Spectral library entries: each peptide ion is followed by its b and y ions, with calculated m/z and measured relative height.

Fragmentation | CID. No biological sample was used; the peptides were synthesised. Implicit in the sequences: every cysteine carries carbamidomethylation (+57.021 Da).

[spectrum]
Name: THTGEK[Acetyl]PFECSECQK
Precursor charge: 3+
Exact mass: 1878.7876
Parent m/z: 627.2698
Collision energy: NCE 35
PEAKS
[239.11, 3.0] b2
[275.17, 3.0] y2
[282.63, 3.0] y4^2
[326.14, 2.0] y5^2
[340.16, 5.0] b3
[348.67, 11.0] b6^2
[397.18, 9.0] b4
[406.16, 14.0] y6^2
[435.20, 15.0] y3
[470.68, 43.0] y7^2
[526.23, 21.0] b5
[535.25, 82.0] b9^2
[544.21, 7.0] y8^2
[564.24, 16.0] y4
[592.74, 100.0] y9^2
[615.27, 57.0] b10^2
[651.28, 29.0] y5
[658.78, 7.0] b11^2
[677.79, 7.0] y10^2
[696.33, 85.0] b6
[723.30, 15.0] b12^2
[770.82, 2.0] y12^2
[793.38, 5.0] b7
[803.32, 11.0] b13^2
[811.31, 63.0] y6
[821.35, 9.0] y13^2
[867.35, 28.0] b14^2
[940.35, 39.0] y7
[1069.49, 8.0] b9
[1087.42, 5.0] y8
[1184.47, 12.0] y9

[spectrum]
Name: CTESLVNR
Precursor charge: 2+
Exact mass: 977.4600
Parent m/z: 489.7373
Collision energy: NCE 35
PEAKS
[175.12, 9.6] y1
[262.09, 35.6] b2
[289.16, 38.4] y2
[359.20, 5.5] y6^2
[388.23, 67.1] y3
[391.13, 20.5] b3
[409.72, 1.4] y7^2
[478.16, 11.0] b4
[501.31, 24.7] y4
[588.35, 74.0] y5
[591.24, 8.2] b5
[690.31, 6.8] b6
[717.39, 100.0] y6
[804.36, 2.7] b7
[818.44, 6.8] y7

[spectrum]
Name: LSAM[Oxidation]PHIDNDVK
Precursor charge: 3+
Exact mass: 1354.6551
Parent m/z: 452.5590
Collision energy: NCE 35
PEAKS
[147.11, 1.0] y1
[201.12, 10.0] b2
[246.18, 24.0] y2
[327.16, 1.0] b6^2
[419.20, 4.0] b4
[420.71, 2.0] y7^2
[441.21, 5.0] b8^2
[469.24, 9.0] y8^2
[475.25, 1.0] y4
[542.76, 4.0] y9^2
[555.75, 32.0] b10^2
[578.28, 96.0] y10^2
[590.28, 5.0] y5
[605.28, 2.0] b11^2
[621.79, 100.0] y11^2
[703.36, 2.0] y6
[937.47, 3.0] y8

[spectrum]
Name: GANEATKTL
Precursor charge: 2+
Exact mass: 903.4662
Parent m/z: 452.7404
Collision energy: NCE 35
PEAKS
[129.07, 1.0] b2
[132.10, 4.0] y1
[233.15, 22.0] y2
[243.11, 1.0] b3
[361.24, 11.0] y3
[372.15, 11.0] b4
[387.19, 20.0] b8^2
[388.71, 21.0] y7^2
[443.19, 100.0] b5
[462.29, 12.0] y4
[533.33, 19.0] y5
[544.24, 11.0] b6
[662.37, 5.0] y6
[672.33, 21.0] b7
[773.38, 34.0] b8
[776.41, 4.0] y7

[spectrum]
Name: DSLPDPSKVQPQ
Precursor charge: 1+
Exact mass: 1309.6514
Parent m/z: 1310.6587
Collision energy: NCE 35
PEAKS
[599.35, 4.0] y5
[712.31, 2.0] b7
[783.44, 83.0] y7
[840.41, 5.0] b8
[939.48, 39.0] b9
[995.52, 29.0] y9
[1067.54, 100.0] b10
[1108.60, 7.0] y10
[1164.59, 5.0] b11
[1195.63, 53.0] y11

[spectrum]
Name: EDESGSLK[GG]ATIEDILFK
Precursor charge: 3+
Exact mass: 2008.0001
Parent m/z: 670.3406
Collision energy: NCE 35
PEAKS
[245.08, 4.0] b2
[260.68, 5.0] y4^2
[294.18, 16.0] y2
[318.19, 3.0] y5^2
[374.12, 4.0] b3
[407.27, 8.0] y3
[439.26, 14.0] y7^2
[461.15, 3.0] b4
[480.72, 3.0] b8^2
[489.78, 17.0] y8^2
[516.24, 8.0] b9^2
[518.17, 4.0] b5
[520.35, 9.0] y4
[525.30, 8.0] y9^2
[566.76, 4.0] b10^2
[605.20, 59.0] b6
[623.30, 10.0] b11^2
[635.38, 32.0] y5
[646.37, 31.0] y10^2
[687.82, 2.0] b12^2
[702.91, 14.0] y11^2
[718.29, 9.0] b7
[745.34, 2.0] b13^2
[746.42, 13.0] y12^2
[764.42, 100.0] y6
[774.94, 24.0] y13^2
[801.88, 5.0] b14^2
[818.45, 18.0] y14^2
[858.42, 5.0] b15^2
[877.50, 48.0] y7
[882.97, 24.0] y15^2
[931.95, 5.0] b16^2
[940.49, 8.0] y16^2
[960.43, 3.0] b8
[978.55, 24.0] y8
[1031.46, 4.0] b9
[1049.59, 10.0] y9
[1132.51, 2.0] b10

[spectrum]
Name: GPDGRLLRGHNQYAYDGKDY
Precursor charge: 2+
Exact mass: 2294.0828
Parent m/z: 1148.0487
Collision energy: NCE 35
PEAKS
[849.93, 1.0] b15^2
[850.39, 1.0] y14^2
[865.50, 2.0] b8
[907.44, 100.0] b16^2
[922.52, 6.0] b9
[1000.00, 7.0] b18^2
[1013.50, 38.0] y17^2
[1057.51, 70.0] b19^2
[1059.58, 3.0] b10
[1071.01, 7.0] y18^2
[1430.60, 2.0] y12

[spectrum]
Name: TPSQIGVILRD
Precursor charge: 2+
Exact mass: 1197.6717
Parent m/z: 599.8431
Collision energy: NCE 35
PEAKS
[199.11, 3.6] b2
[290.15, 7.1] y2
[403.23, 14.3] y3
[414.20, 10.7] b4
[500.79, 7.1] y9^2
[516.31, 32.2] y4
[527.28, 28.6] b5
[533.32, 35.7] b10^2
[549.32, 21.4] y10^2
[584.30, 7.1] b6
[615.38, 10.7] y5
[672.40, 100.0] y6
[683.37, 10.7] b7
[785.49, 46.4] y7
[796.46, 7.1] b8
[913.55, 10.7] y8
[1000.58, 17.9] y9

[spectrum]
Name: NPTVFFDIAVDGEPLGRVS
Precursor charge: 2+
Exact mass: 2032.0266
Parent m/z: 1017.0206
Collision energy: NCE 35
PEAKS
[361.22, 1.7] y3
[418.24, 10.2] y4
[531.32, 1.7] y5
[559.29, 5.1] b5
[628.38, 100.0] y6
[706.36, 6.8] b6
[757.42, 10.2] y7
[811.41, 1.7] y15^2
[814.44, 52.5] y8
[821.38, 8.5] b7
[860.95, 3.4] y16^2
[911.47, 35.6] y17^2
[914.97, 37.3] b17^2
[929.47, 64.4] y9
[934.47, 25.4] b8
[960.00, 8.5] y18^2
[964.50, 52.5] b18^2
[1005.50, 8.5] b9
[1028.54, 30.5] y10
[1099.57, 52.5] y11
[1104.57, 23.7] b10
[1212.66, 16.9] y12
[1219.60, 13.6] b11
[1276.62, 5.1] b12
[1327.69, 20.3] y13
[1405.66, 42.4] b13
[1474.75, 22.0] y14
[1615.80, 6.8] b15
[1621.82, 6.8] y15

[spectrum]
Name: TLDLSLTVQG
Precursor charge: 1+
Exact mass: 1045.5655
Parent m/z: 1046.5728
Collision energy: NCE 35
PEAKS
[330.17, 4.7] b3
[443.25, 2.3] b4
[517.30, 7.0] y5
[530.28, 7.0] b5
[604.33, 4.7] y6
[643.37, 27.9] b6
[717.41, 4.7] y7
[744.41, 41.9] b7
[832.44, 14.0] y8
[843.48, 100.0] b8
[945.53, 4.7] y9
[971.54, 97.7] b9

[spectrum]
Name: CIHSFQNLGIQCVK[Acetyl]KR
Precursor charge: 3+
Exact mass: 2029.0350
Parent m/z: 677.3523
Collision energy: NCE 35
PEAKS
[249.61, 1.0] b4^2
[274.12, 3.0] b2
[286.70, 1.0] y4^2
[303.21, 3.0] y2
[323.14, 1.0] b5^2
[366.71, 3.0] y5^2
[387.17, 3.0] b6^2
[411.18, 11.0] b3
[430.74, 4.0] y6^2
[444.20, 4.0] b7^2
[473.32, 9.0] y3
[487.28, 8.0] y7^2
[498.21, 8.0] b4
[500.74, 4.0] b8^2
[515.79, 14.0] y8^2
[529.25, 9.0] b9^2
[572.39, 14.0] y4
[585.79, 11.0] b10^2
[629.36, 13.0] y10^2
[645.28, 30.0] b5
[649.82, 36.0] b11^2
[693.39, 11.0] y11^2
[729.83, 2.0] b12^2
[732.42, 15.0] y5
[766.92, 31.0] y12^2
[773.34, 7.0] b6
[779.37, 12.0] b13^2
[810.44, 100.0] y13^2
[860.48, 19.0] y6
[864.42, 4.0] b14^2
[878.97, 98.0] y14^2
[887.38, 7.0] b7
[928.47, 25.0] b15^2
[935.51, 2.0] y15^2
[973.56, 6.0] y7
[1000.47, 4.0] b8
[1030.58, 12.0] y8
[1057.49, 9.0] b9
[1143.67, 1.0] y9
[1170.57, 4.0] b10

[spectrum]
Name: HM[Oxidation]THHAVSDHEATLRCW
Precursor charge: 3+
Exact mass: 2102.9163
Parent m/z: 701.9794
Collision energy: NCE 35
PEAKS
[285.10, 13.0] b2
[330.64, 4.3] b5^2
[365.13, 8.7] y2
[366.16, 13.0] b6^2
[415.69, 4.3] b7^2
[516.72, 21.7] b9^2
[521.23, 8.7] y3
[523.21, 8.7] b4
[536.75, 65.2] y8^2
[585.25, 26.1] b10^2
[594.27, 4.3] y9^2
[634.31, 39.1] y4
[637.78, 17.4] y10^2
[649.77, 52.2] b11^2
[660.27, 17.4] b5
[685.29, 39.1] b12^2
[687.32, 21.7] y11^2
[722.84, 13.0] y12^2
[731.30, 8.7] b6
[735.36, 21.7] y5
[791.36, 34.8] y13^2
[792.35, 17.4] b14^2
[806.40, 56.5] y6
[830.37, 13.0] b7
[859.89, 34.8] y14^2
[870.41, 17.4] b15^2
[910.42, 100.0] y15^2
[917.40, 4.3] b8
[935.44, 39.1] y7
[950.42, 4.3] b16^2
[983.94, 26.1] y16^2
[1032.43, 21.7] b9
[1072.50, 21.7] y8
[1274.56, 8.7] y10